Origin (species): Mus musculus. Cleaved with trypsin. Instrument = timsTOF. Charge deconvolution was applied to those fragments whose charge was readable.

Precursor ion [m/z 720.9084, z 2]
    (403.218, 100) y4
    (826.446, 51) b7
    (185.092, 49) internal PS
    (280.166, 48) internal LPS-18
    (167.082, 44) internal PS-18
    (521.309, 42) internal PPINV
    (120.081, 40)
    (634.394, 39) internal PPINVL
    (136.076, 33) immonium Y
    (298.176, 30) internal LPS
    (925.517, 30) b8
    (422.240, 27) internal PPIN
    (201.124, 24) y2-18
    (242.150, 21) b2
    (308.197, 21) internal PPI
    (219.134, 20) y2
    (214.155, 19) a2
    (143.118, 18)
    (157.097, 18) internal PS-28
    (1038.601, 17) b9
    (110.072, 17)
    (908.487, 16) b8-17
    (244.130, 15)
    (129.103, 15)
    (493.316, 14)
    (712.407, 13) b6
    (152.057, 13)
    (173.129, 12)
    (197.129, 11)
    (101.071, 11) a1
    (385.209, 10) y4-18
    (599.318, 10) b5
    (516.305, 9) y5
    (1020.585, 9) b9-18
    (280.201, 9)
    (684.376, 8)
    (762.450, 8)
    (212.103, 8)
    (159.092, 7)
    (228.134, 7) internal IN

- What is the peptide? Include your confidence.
  - QIYPPINVLPSLS [very high, 99%]

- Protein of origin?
  V-type proton ATPase subunit B, brain isoform (Atp6v1b2, P62814), residues 387 to 399.

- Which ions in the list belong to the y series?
  y2, y4 and y5.

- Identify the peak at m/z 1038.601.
  The peak at m/z 1038.601 is b9: the first 9 residues (QIYPPINVL), charge 1+.

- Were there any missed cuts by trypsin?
  Missed sites: 0.